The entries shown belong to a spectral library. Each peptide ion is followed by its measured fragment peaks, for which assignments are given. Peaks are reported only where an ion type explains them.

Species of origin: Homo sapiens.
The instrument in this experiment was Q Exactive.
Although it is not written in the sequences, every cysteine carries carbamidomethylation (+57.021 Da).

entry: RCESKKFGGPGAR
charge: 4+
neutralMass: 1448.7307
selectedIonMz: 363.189
#Ion m/z, Abundance, annotation
102.056, 52, immonium E
120.081, 480, immonium F
175.120, 455, y1
200.619, 594, y4++
229.130, 58, y5++
246.158, 159, y2
303.178, 999, y3
317.139, 123, b2
335.525, 140, y10+++
358.690, 52, parent-H2O++++
400.231, 343, y4
418.188, 138, a3
446.183, 205, b3
457.255, 51, y5
459.736, 58, b7-H2O++
497.256, 138, b8++
514.274, 120, y6
516.759, 47, b9-H2O++
525.762, 391, b9++
Match confidence: 0.99

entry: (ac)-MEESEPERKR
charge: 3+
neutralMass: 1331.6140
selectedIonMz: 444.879
#Ion m/z, Abundance, annotation
102.055, 188, immonium E
104.053, 378, immonium M
112.087, 19, immonium R-NH3
146.063, 503, a1
174.058, 269, b1
175.119, 203, y1
189.087, 20, int(ES-CO)
199.072, 26, int(ES-H2O)
217.083, 37, int(ES)
230.161, 20, y3++
231.098, 36, int(EE-CO)
241.081, 56, int(EE-H2O)
259.092, 32, int(EE)
303.101, 23, b2
303.213, 25, y2
334.696, 47, y5-NH3++
343.209, 385, y5++
398.724, 21, y6-H2O++
407.730, 58, y6++
442.240, 20, y7-H2O++
442.736, 27, y7-NH3++
451.246, 469, y7++
459.313, 20, y3
506.761, 110, y8-H2O++
511.298, 21, int(PERK)
515.768, 418, y8++
571.283, 263, y9-H2O++
580.289, 999, y9++
668.385, 83, y5-NH3
685.410, 40, y5
884.459, 18, y7-NH3
Match confidence: 0.99